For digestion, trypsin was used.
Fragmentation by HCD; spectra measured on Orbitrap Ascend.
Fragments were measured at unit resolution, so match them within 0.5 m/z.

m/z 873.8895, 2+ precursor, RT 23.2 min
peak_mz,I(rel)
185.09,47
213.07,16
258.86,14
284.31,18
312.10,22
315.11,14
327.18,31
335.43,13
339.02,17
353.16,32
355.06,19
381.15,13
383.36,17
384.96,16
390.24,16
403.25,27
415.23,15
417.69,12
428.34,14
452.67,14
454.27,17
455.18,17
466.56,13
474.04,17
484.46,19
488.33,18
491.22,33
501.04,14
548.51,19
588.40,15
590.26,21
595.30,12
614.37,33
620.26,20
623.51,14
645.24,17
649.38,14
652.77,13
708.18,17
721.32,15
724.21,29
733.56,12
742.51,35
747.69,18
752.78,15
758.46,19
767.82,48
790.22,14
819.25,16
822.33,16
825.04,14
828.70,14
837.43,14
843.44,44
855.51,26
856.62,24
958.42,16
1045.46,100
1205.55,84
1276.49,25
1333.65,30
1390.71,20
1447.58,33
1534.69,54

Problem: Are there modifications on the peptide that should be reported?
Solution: Yes, as follows: carbamidomethylation on C8, carbamidomethylation on C14 and a heavy SILAC label on R18.

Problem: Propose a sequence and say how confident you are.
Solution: LVSGGGAC[Carbamidomethyl]SDTGAC[Carbamidomethyl]TPAR[Label:13C(6)15N(4)]
Certainty: near certain, 99%

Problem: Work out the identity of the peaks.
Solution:
185.09,y1
213.07,b2
353.16,y3
454.27,y4
614.37,y5
742.51,y7
767.82,y16²⁺
843.44,y8
958.42,y9
1045.46,y10
1205.55,y11
1276.49,y12
1333.65,y13
1390.71,y14
1447.58,y15
1534.69,y16